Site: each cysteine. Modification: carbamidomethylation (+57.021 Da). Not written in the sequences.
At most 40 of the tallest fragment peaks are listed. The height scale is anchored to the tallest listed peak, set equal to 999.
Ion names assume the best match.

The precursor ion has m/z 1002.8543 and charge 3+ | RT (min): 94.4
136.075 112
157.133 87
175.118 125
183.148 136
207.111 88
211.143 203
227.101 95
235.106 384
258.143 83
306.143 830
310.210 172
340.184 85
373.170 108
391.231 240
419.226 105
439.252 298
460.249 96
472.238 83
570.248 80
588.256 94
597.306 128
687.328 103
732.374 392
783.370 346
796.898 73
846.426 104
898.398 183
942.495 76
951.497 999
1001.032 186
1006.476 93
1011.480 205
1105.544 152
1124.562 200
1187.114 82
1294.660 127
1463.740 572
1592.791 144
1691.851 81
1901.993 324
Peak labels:
mz,ion
175.118,y1
460.249,y4
597.306,y5
783.370,y7
898.398,y8
1011.480,y9
1124.562,y10
1463.740,y13
732.374,y13²⁺
1592.791,y14
796.898,y14²⁺
1691.851,y15
846.426,y15²⁺
1901.993,y17
951.497,y17²⁺
1001.032,y18²⁺
1187.114,y22²⁺
1294.660,y24²⁺
235.106,b2
306.143,b3
419.226,b4
1006.476,b10
1105.544,b11
942.495,y17-H2O²⁺
207.111,a2
391.231,a4
183.148,int(PI-CO)
211.143,int(PI)
227.101,int(EP)
258.143,int(SGL)
310.210,int(LVP)
340.184,int(PEI)
373.170,int(DSGL)
439.252,int(PIVE)
136.075,Y immonium
Leading candidate: YAAISQDSGLVPIVEPEILLDGEHGIDR
Assignment confidence: near certain
PTMs: none
Mass error: +2.2 ppm
Share of listed intensity explained: 94%
Protein: Fructose-bisphosphate aldolase (AXG93_4542s1060, A0A176W271)
Position in protein: 211-238
Organism: Marchantia polymorpha
Precursor neutral mass: 3005.541 Da
Residues the ladder does not order: Y1-A2, S5-Q6, D7-L10, P12-I13, P16-I18, G22-E23, G25-D27

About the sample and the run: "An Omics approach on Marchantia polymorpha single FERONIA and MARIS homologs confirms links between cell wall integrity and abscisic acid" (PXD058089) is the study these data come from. The sample was obtained from Marchantia polymorpha. Experimental condition: run type: fraction series; material: thallus with rhizoids; pooled conditions: Tak-1, Tak-2, Mpfer-1, Mpmri-1; extract: strong cation exchange fractionation; fraction: SCX fraction 6. The sample was digested using trypsin. Precursors were fragmented using HCD; instrument: Q Exactive Plus.